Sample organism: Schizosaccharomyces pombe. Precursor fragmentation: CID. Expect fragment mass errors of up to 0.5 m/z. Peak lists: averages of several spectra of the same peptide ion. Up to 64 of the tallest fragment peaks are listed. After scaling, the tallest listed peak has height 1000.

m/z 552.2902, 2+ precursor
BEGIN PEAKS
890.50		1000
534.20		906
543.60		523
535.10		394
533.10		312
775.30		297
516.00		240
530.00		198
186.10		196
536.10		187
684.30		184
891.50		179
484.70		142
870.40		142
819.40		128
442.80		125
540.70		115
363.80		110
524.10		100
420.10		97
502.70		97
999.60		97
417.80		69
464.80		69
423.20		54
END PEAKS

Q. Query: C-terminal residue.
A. Lysine, K.

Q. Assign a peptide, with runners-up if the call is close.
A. NVDLEIWSK
Posterior probability: 99%

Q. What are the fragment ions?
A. y7 at 890.50 | parent-H2O^2+ at 543.60 | y4 at 533.10 | y6 at 775.30 | a2 at 186.10 | b6 at 684.30 | y7 isotope at 891.50 | b7 at 870.40 | y3 at 420.10

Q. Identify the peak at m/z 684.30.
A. The ion at m/z 684.30 is b6, corresponding to the first 6 residues (NVDLEI), charge 1+.

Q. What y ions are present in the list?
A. y3, y4, y6 and y7.

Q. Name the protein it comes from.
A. Hydroxamate-type ferrichrome siderophore peptide synthetase (sib1, Q9P7T1), residues 1493 to 1501.